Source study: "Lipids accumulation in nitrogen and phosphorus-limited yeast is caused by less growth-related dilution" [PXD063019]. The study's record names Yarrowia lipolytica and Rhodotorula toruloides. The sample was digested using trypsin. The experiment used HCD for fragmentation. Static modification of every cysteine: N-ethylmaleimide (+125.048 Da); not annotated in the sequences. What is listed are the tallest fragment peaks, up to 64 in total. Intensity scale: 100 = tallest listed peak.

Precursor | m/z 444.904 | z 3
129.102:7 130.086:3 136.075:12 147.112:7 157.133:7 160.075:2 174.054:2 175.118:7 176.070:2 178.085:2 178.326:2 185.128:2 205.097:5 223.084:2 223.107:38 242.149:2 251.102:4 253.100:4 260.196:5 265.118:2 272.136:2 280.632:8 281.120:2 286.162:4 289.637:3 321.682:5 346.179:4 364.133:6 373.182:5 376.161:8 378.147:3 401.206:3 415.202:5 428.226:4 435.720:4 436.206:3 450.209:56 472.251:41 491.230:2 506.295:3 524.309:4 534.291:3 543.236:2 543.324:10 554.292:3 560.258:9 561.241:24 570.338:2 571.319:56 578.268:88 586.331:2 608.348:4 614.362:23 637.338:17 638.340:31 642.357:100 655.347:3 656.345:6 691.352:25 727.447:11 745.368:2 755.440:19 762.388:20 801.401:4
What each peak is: [(642.357, "b6"), (578.268, "y4"), (450.209, "y3"), (571.319, "b5"), (472.251, "b4"), (691.352, "y5"), (561.241, "y4-NH3"), (614.362, "a6"), (762.388, "y6"), (755.440, "b7"), (727.447, "a7"), (543.324, "a5"), (560.258, "y4-H2O"), (376.161, "y2-NH3"), (157.133, "AI-CO internal"), (175.118, "y1"), (321.682, "b6^2"), (373.182, "b3"), (286.162, "b5^2"), (346.179, "y5^2"), (554.292, "b5-NH3"), (289.637, "y4^2"), (242.149, "IQ internal"), (745.368, "y6-NH3"), (281.120, "y4-NH3^2"), (185.128, "AI internal"), (272.136, "b2")]
Putative peptide: RDTVVAIQGW[Dioxidation]R, 0.90
Theoretical neutral mass: 1331.6946 Da; Intensity explained: 71%; Bonds covered: 8 of 10; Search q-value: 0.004; Observed mass: 1331.690 Da; Order taken from the database: R1-D2, G9-W10